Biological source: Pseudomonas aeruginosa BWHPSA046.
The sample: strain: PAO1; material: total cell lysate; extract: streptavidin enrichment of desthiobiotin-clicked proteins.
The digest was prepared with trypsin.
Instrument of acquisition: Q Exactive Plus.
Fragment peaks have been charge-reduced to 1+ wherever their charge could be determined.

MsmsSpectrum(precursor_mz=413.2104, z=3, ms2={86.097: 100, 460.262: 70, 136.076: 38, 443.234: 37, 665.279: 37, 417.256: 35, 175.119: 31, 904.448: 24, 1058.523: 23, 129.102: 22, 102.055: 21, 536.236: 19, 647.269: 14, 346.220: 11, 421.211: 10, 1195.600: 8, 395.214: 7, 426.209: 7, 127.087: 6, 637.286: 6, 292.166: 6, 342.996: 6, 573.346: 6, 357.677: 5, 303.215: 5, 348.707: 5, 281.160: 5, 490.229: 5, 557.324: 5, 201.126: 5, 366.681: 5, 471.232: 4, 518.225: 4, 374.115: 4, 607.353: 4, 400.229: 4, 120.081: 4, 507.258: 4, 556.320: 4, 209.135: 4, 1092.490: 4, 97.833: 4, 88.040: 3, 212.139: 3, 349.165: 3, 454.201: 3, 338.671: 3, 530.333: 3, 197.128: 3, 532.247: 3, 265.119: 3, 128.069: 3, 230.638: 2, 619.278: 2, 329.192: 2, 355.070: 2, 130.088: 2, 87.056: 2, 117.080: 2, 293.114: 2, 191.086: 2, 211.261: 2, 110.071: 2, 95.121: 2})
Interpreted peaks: L/I immonium at 86.097, y3 at 460.262, Y immonium at 136.076, y3-NH3 at 443.234, b5 at 665.279, y1 at 175.119, E immonium at 102.055, b4 at 536.236, b5-H2O at 647.269, y2 at 346.220, b3 at 421.211, a5 at 637.286, b2 at 292.166, y4 at 573.346, b4-H2O at 518.225, y4-NH3 at 556.320, y8-NH3 at 1092.490, D immonium at 88.040, YE-CO internal at 265.119, y3^2 at 230.638, y2-NH3 at 329.192, N immonium at 87.056, YE internal at 293.114
Peptide call: KYEDEINK[Carbamyl]R
Confidence in the match: 90%
Mods: carbamylation on K8
Formula: C52H84N16O19
Calculated monoisotopic mass: 1236.6099 Da
Precursor error: -0.4 ppm
Intensity explained: 63%
Cleavages seen: 7 of 8
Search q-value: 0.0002
Observed mass: 1236.609 Da